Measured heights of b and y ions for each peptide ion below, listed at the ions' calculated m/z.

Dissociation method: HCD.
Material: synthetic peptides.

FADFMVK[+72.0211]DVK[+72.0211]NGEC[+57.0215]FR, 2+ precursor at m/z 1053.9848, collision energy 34
<peaks>
175.119; 0.28 y1
219.113; 0.24 b2
322.187; 0.08 y2
334.140; 1.00 b3
481.208; 0.17 b4
612.249; 0.13 b5
668.282; 0.08 y5
711.317; 0.05 b6
911.433; 0.04 b7
1496.709; 0.49 b12
</peaks>

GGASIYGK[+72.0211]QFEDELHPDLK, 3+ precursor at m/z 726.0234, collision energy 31
<peaks>
115.050; 0.14 b2
147.113; 0.26 y1
186.087; 0.31 b3
260.197; 0.67 y2
273.119; 0.41 b4
305.171; 0.02 y5^2
361.713; 0.04 y6^2
375.224; 0.09 y3
386.203; 0.24 b5
426.235; 0.01 y7^2
472.277; 1.00 y4
483.748; 0.01 y8^2
541.269; 0.01 b10^2
549.267; 0.15 b6
606.288; 0.05 b7
609.336; 0.20 y5
621.804; 0.02 y10^2
663.304; 0.06 b12^2
722.420; 0.12 y6
784.367; 0.01 b14^2
785.891; 0.18 y12^2
806.404; 0.04 b8
814.402; 0.25 y13^2
851.462; 0.06 y7
895.933; 0.32 y14^2
901.423; 0.02 b16^2
934.463; 0.03 b9
952.475; 0.03 y15^2
966.489; 0.21 y8
995.991; 0.01 y16^2
1081.531; 0.02 b10
1095.532; 0.13 y9
1242.600; 0.26 y10
1370.659; 0.08 y11
1627.796; 0.01 y13
</peaks>

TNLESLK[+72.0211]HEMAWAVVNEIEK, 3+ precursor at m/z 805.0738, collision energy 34
<peaks>
147.113; 1.00 y1
216.098; 0.80 b2
276.155; 0.28 y2
329.182; 0.23 b3
632.325; 0.17 y5
658.341; 0.78 b6
731.393; 0.39 y6
901.499; 0.39 y8
1087.578; 0.56 y9
1326.636; 0.27 b11
1555.757; 0.19 y13
</peaks>

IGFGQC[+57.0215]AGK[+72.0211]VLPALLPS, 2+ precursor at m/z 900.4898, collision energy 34
<peaks>
171.113; 0.01 b2
203.103; 1.00 y2
316.187; 0.07 y3
318.181; 0.01 b3
375.203; 0.01 b4
503.261; 0.03 b5
597.361; 0.02 y6
791.350; 0.04 b8
1090.535; 0.01 b10
</peaks>

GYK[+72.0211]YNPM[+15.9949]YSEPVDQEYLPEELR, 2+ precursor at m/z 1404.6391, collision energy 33
<peaks>
175.119; 0.31 y1
288.203; 0.31 y2
421.208; 0.45 b3
643.341; 0.78 y5
756.425; 0.29 y6
919.488; 0.32 y7
1048.531; 0.15 y8
1176.589; 0.46 y9
1291.616; 0.19 y10
1487.738; 1.00 y12
1703.812; 0.18 y14
</peaks>

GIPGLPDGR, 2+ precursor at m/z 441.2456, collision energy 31
<peaks>
171.113; 0.15 b2
175.119; 0.22 y1
222.614; 0.02 y4^2
232.140; 0.57 y2
268.166; 0.43 b3
279.156; 0.08 y5^2
325.187; 0.01 b4
347.167; 0.09 y3
356.193; 1.00 y7^2
438.271; 0.06 b5
444.220; 1.00 y4
557.304; 0.06 y5
614.326; 0.45 y6
650.351; 0.02 b7
711.378; 0.30 y7
</peaks>

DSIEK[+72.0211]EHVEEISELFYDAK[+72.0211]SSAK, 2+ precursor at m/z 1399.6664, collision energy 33
<peaks>
392.214; 0.80 y4
592.330; 0.77 y5
663.367; 0.88 y6
911.411; 1.00 b7
1268.564; 0.79 b10
</peaks>

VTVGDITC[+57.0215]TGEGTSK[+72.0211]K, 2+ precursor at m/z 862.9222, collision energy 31
<peaks>
147.113; 0.18 y1
201.123; 1.00 b2
300.192; 0.05 b3
347.229; 0.18 y2
357.213; 0.30 b4
434.261; 0.35 y3
440.225; 0.01 y8^2
472.240; 0.37 b5
535.309; 0.12 y4
570.764; 0.01 y10^2
585.324; 0.07 b6
592.330; 0.42 y5
684.819; 0.02 y12^2
686.372; 0.02 b7
721.373; 0.09 y6
762.864; 0.02 y14^2
778.394; 0.52 y7
879.442; 0.50 y8
1004.472; 0.01 b10
1039.472; 0.01 y9
1190.536; 0.01 b12
1425.653; 0.14 y13
</peaks>

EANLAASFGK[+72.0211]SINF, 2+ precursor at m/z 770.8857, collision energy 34
<peaks>
166.086; 0.34 y1
201.087; 0.28 b2
280.129; 1.00 y2
315.130; 0.95 b3
393.213; 0.07 y3
428.214; 0.31 b4
480.245; 0.06 y4
499.251; 0.33 b5
557.282; 0.03 y10^2
570.288; 0.28 b6
657.320; 0.14 b7
680.361; 0.03 y5
706.364; 0.12 y13^2
737.383; 0.02 y6
804.389; 0.11 b8
861.410; 0.20 b9
884.451; 0.02 y7
1061.526; 0.08 b10
1148.558; 0.05 b11
</peaks>

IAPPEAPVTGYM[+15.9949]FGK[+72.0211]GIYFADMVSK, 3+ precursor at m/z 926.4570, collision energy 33
<peaks>
147.113; 1.00 y1
185.128; 0.30 b2
234.145; 0.91 y2
333.213; 0.21 y3
464.254; 0.52 y4
579.281; 0.27 y5
650.318; 0.42 y6
797.386; 0.43 y7
960.450; 0.96 y8
1130.555; 0.48 y10
1330.671; 0.27 y11
</peaks>

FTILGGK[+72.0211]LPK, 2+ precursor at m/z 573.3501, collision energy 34
<peaks>
147.113; 0.54 y1
244.166; 0.63 y2
249.123; 0.39 b2
357.250; 0.15 y3
362.207; 0.10 b3
589.334; 0.10 b6
614.387; 0.08 y5
671.409; 1.00 y6
784.493; 0.78 y7
897.577; 0.32 y8
</peaks>